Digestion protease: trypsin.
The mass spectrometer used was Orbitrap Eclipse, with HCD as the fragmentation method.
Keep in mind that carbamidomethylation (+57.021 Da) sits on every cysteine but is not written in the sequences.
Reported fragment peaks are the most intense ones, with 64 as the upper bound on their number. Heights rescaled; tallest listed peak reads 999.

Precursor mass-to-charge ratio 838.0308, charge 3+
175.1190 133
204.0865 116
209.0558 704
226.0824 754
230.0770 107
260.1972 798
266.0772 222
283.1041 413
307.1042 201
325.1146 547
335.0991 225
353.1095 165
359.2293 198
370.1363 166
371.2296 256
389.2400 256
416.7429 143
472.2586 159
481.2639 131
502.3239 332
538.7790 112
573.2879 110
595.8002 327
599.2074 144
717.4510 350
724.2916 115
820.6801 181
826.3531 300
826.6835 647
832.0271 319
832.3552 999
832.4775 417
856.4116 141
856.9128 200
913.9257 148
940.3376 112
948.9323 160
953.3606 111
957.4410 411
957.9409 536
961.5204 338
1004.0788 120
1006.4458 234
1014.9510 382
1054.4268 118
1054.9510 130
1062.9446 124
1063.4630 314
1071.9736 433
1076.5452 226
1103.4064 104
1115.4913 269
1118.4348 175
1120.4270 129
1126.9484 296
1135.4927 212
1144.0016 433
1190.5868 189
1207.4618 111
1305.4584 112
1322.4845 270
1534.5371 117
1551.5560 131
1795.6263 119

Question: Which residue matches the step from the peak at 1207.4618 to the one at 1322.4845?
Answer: Subtraction gives 115.0227, which matches the residue mass of aspartate (D) (115.0269).

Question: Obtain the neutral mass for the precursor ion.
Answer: 2511.071 Da = 3 × (m/z − 1.00728).

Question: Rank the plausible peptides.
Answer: [-17.0265]-QNGSNDSDRYSDNDEDSKIELK, near certain

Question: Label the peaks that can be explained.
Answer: {"832.3552": "precursor-NH3^3+", "260.1972": "y2", "226.0824": "b2", "209.0558": "b2-NH3", "957.9409": "y16^2+ 13C", "1071.9736": "y18^2+", "1144.0016": "y20^2+", "832.4775": "y7", "283.1041": "b3", "957.4410": "y16^2+", "1014.9510": "y17^2+", "717.4510": "y6", "961.5204": "y8", "502.3239": "y4", "595.8002": "y10^2+", "832.0271": "precursor-H2O^3+", "1063.4630": "y18-NH3^2+", "1126.9484": "b20^2+", "1322.4845": "b12", "1115.4913": "y19^2+", "389.2400": "y3", "371.2296": "y3-H2O", "1006.4458": "y17-NH3^2+", "1076.5452": "y9", "266.0772": "b3-NH3", "1135.4927": "y20-NH3^2+", "856.9128": "y14^2+ 13C", "359.2293": "y6^2+", "1190.5868": "y10", "1118.4348": "b20-NH3^2+", "370.1363": "b4", "353.1095": "b4-NH3", "948.9323": "y16-NH3^2+", "472.2586": "y8-H2O^2+", "913.9257": "y15^2+", "599.2074": "b6", "416.7429": "y7^2+", "856.4116": "y14^2+", "481.2639": "y8^2+", "1551.5560": "b14", "1120.4270": "b10", "1795.6263": "b16", "1534.5371": "b14-NH3", "1305.4584": "b12-NH3", "538.7790": "y9^2+", "940.3376": "b9-NH3", "1207.4618": "b11", "230.0770": "int ND", "1103.4064": "b10-NH3"}